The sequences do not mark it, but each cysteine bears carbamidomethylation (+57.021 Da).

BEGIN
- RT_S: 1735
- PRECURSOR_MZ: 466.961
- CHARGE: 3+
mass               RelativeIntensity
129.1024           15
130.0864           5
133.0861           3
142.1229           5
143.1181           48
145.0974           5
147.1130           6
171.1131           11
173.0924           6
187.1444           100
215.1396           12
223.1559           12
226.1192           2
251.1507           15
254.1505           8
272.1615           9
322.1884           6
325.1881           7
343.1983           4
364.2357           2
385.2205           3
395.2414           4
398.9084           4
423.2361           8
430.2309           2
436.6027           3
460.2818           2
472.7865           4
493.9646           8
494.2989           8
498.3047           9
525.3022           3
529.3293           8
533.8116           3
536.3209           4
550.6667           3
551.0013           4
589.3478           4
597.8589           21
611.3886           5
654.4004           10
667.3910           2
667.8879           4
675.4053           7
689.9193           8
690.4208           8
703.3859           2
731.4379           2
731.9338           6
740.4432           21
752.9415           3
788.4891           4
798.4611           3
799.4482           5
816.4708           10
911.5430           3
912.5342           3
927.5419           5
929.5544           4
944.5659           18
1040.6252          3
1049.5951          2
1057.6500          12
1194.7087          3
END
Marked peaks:
129.1024: y1-H2O
498.3047: b4
675.4053: y6
147.1130: y1
130.0864: y1-NH3
611.3886: b5
788.4891: y7
385.2205: b3
Top candidate: KQQILLSTQLVK
Probability: 90%
Also possible: none
Chemical formula: C63H115N17O18; Explained intensity: 10%; Bonds covered: 5 of 11; Residues the ladder does not order: K1-Q3, S7-V11
Probably co-isolated: TLGITALHIKLRATGGNK [z=4] - b2 215.1396, b3 272.1615, y7 703.3859, y8 816.4708, y9 944.5659, y10 1057.6500, y11 1194.7087

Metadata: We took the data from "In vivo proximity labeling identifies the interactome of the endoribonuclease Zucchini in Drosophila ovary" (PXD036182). Species of origin: Drosophila melanogaster. Experimental condition: material: ovary; genotype: transgenic Zucchini-TurboID; treatment: bait: Zucchini-TurboID; extract: streptavidin-enriched biotinylated peptides. Cleavage enzyme: trypsin. MS2 spectra: HCD, acquired on Orbitrap Eclipse.